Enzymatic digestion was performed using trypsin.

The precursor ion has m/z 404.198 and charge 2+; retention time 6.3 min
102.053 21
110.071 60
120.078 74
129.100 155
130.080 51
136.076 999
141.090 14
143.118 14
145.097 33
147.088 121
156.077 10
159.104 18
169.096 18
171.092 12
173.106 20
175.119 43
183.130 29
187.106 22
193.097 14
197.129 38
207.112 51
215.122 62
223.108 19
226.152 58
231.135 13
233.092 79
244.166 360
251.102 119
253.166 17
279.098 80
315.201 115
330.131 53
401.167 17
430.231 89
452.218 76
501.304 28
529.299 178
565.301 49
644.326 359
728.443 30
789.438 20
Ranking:
1. YDVDAPK, 99%
Mods: none
Formula: C36H54N8O13
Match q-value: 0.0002
Residues whose order the peaks leave open: P6-K7
Matched peaks:
- imm. Y, 136.076
- AP internal, 169.096
- y(2), 244.166
- a(2), 251.102
- b(2), 279.098
- y(3), 315.201
- DVD internal, 330.131
- DVDA internal, 401.167
- y(4), 430.231
- y(5), 529.299
- y(6), 644.326